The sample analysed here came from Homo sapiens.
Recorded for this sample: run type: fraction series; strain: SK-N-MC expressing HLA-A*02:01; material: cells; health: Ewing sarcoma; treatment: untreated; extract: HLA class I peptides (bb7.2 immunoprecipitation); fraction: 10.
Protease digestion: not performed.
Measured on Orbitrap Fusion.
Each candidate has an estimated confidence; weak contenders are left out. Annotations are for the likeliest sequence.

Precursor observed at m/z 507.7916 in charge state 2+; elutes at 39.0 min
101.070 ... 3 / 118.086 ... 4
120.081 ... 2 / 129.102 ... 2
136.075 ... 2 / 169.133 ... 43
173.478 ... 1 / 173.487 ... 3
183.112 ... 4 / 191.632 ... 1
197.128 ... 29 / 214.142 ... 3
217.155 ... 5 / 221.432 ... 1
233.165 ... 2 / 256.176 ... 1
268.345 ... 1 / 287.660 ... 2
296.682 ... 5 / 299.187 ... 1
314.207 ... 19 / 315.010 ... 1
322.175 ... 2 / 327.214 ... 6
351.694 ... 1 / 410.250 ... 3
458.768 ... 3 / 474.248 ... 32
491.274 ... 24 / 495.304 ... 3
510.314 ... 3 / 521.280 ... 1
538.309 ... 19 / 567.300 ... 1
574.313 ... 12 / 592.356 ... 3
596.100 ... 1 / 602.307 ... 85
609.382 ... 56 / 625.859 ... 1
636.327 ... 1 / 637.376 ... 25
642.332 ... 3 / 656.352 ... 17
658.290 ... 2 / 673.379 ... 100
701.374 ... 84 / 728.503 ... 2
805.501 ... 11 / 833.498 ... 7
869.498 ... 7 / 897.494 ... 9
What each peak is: 118.086 (y(1) +V) | 217.155 (y(2) +V) | 314.207 (y(3) +P) | 256.176 (b(2) +RV) | 327.214 (b(3) +A) | 474.248 (b(4) +M(ox)) | 602.307 (b(5) +Q) | 701.374 (b(6) +V) | 897.494 (b(8) +PV) | 410.250 (b(4)-CH4SO) | 538.309 (b(5)-CH4SO) | 637.376 (b(6)-CH4SO) | 833.498 (b(8)-CH4SO) | 574.313 (a(5)) | 673.379 (a(6)) | 869.498 (a(8)) | 101.070 (Q immonium)
Peptide call: RVAM(ox)QVPVV
Assignment confidence: 0.99
Modifications: oxidation on M4
Molecular formula: C44H79N13O12S
Monoisotopic mass: 1013.5692 Da
Precursor mass error: -0.5 ppm
Source protein: ETS-related transcription factor Elf-2 (ELF2, Q15723)
Protein positions: 389-397
Precursor neutral mass: 1013.569 Da